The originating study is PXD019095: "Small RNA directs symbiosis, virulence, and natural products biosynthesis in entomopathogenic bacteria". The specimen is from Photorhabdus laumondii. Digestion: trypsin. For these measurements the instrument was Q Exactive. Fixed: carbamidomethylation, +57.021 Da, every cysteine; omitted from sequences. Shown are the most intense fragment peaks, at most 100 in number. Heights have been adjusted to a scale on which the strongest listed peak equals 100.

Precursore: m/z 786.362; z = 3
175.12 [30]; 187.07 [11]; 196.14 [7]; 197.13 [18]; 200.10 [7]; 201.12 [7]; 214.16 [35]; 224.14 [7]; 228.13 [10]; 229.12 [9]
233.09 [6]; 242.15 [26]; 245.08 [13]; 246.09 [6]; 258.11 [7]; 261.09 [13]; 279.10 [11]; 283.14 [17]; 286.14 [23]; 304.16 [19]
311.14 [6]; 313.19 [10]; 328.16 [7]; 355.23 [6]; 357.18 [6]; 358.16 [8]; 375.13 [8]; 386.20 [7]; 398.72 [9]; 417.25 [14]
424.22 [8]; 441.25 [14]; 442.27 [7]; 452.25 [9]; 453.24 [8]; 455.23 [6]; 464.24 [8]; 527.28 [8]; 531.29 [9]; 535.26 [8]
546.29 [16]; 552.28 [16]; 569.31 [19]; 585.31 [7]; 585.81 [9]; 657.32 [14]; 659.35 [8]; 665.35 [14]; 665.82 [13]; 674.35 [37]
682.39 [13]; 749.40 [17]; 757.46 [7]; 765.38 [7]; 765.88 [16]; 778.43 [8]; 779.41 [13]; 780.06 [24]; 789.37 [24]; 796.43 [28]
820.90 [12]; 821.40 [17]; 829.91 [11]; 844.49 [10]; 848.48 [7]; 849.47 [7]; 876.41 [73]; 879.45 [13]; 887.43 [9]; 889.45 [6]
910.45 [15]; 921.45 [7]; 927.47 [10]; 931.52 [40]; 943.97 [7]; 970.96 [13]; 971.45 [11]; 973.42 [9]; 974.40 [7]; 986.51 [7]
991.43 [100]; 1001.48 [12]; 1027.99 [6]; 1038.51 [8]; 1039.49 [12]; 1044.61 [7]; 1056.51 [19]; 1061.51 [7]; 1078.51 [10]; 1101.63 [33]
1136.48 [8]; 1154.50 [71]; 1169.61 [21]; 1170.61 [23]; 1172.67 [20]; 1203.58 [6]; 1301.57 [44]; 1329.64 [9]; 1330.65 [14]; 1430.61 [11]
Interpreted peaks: 175.12 y1 +R, 304.16 y2 +E, 417.25 y3 +I, 546.29 y4 +E, 674.35 y5 +Q, 789.37 y6 +D, 876.41 y7 +S, 991.43 y8 +D, 1154.50 y9 +Y, 1301.57 y10 +F, 1430.61 y11 +E, 242.15 b2 +QL, 313.19 b3 +A, 441.25 b4 +Q, 569.31 b5 +Q, 682.39 b6 +L, 796.43 b7 +N, 927.47 b8 +M, 1056.51 b9 +E, 1203.58 b10 +F, 657.32 y5-NH3, 973.42 y8-H2O, 974.40 y8-NH3, 1136.48 y9-H2O, 224.14 b2-H2O, 424.22 b4-NH3, 552.28 b5-NH3, 778.43 b7-H2O, 779.41 b7-NH3, 910.45 b8-NH3, 1038.51 b9-H2O, 1039.49 b9-NH3, 214.16 a2, 200.10 int AQ, 228.13 int LN, 233.09 int ME-CO, 246.09 int NM, 258.11 int QE, 261.09 int ME, 279.10 int YD, 283.14 int FY-CO, 311.14 int FY, 328.16 int AQQ, 375.13 int NME
Sequence: QLAQQLNMEFYDSDQEIER [almost certain]
Modifications: none; Chemical formula: C100H153N27O37S; Monoisotopic mass: 2356.0641 Da; Share of listed intensity explained: 56%; Cleavages seen: 17 of 18; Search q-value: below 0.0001; Protein: Shikimate kinase 1 (aroK, Q7NA55); Measured neutral mass: 2356.064 Da; Order not shown by the fragments: Q1-L2
Probable second peptide in the scan: KQEPFEQVTLDIEEQHQGDVMQGLGER, charge 4, m/z 785.88; its peaks: 386.20 b3, 531.29 y5, 659.35 y6, 887.43 b7, 889.45 y8, 986.51 b8, 1061.51 y10